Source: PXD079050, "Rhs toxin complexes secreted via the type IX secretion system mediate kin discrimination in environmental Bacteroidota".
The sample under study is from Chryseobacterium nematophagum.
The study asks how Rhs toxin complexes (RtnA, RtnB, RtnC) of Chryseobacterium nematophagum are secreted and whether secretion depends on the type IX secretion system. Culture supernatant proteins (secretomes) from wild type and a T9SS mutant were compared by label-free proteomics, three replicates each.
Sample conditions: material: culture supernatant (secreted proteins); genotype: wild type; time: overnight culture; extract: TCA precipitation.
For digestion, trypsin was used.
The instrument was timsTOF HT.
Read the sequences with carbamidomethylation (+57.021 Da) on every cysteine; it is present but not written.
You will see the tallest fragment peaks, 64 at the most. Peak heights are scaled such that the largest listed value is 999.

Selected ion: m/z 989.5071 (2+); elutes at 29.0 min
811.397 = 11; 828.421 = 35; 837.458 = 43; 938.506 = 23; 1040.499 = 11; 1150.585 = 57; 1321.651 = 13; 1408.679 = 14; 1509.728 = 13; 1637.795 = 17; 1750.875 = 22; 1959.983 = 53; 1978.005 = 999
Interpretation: LNLGATSGNPDTPSAGIHGAK, 0.90
Precursor error: +4.1 ppm | Backbone bonds with an ion: 8 of 20 | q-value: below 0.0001 | Protein: Uncharacterized protein (D1632_15980, A0A3M7L8X8) | Order not shown by the fragments: L1-N2, G4-A5, G8-N9, P10-D11, P13-K21
Assigned peaks:
811.397 → b9-NH3
828.421 → b9
837.458 → y9
938.506 → y10
1040.499 → b11
1150.585 → y12
1321.651 → y14
1408.679 → y15
1509.728 → y16
1637.795 → y18
1750.875 → y19
1978.005 → parent